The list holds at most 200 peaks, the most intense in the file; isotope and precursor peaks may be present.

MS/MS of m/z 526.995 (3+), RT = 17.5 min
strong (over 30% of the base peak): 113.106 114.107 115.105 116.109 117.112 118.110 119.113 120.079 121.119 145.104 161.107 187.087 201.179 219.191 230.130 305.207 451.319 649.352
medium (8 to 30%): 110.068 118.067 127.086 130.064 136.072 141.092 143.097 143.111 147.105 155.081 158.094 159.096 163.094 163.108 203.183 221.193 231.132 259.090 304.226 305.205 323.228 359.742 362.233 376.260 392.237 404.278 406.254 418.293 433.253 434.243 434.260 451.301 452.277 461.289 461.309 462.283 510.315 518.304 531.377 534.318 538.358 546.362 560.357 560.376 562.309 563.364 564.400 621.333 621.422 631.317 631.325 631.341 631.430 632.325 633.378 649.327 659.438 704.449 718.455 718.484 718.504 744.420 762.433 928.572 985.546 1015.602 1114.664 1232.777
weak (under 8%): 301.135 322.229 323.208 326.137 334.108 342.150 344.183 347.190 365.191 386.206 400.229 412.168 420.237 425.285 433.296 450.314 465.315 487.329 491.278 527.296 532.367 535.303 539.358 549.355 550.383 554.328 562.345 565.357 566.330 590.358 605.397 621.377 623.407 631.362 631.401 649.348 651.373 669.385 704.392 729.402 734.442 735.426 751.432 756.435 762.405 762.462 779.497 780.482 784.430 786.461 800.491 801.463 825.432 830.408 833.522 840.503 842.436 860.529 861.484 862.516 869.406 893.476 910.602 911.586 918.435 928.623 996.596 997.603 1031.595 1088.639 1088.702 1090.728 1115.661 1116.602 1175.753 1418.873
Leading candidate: [iTRAQ8plex]-EQSIVPGIK[iTRAQ8plex]
Estimated confidence: high
Modified residues: an iTRAQ 8-plex tag on the N-terminus and an iTRAQ 8-plex tag on K9
Chemical formula: C57[13C]14H123N17[15N]2O20
Monoisotopic mass: 1577.9602 Da
Backbone bonds with an ion: 8 of 8
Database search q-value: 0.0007
Protein: Fructose-bisphosphate aldolase (Ahy_A03g016352, A0A445E365)
Organism: Arachis hypogaea
Measured neutral mass: 1577.963 Da
Order not shown by the fragments: none
Annotated peaks:
| m/z | ion |
|---|---|
| 113.106 | reporter ion |
| 114.107 | reporter ion |
| 115.105 | reporter ion |
| 116.109 | reporter ion |
| 117.112 | reporter ion |
| 118.110 | reporter ion |
| 119.113 | reporter ion |
| 121.119 | reporter ion |
| 359.742 | y4(2+) |
| 406.254 | a1 |
| 434.260 | b1 |
| 451.319 | y1 |
| 534.318 | a2 |
| 562.309 | b2 |
| 564.400 | y2 |
| 621.422 | y3 |
| 631.341 | b3-18 |
| 649.348 | b3 |
| 718.484 | y4 |
| 744.420 | b4-18 |
| 762.433 | b4 |
| 861.484 | b5 |

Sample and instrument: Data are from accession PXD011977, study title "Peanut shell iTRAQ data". The biological material was derived from Arachis hypogaea. Recorded for this sample: run type: fraction series; material: shell; extract: high-pH reversed-phase peptide fraction; itraq channels: mixed treatment conditions. The digest was prepared with trypsin. Run on TripleTOF 5600.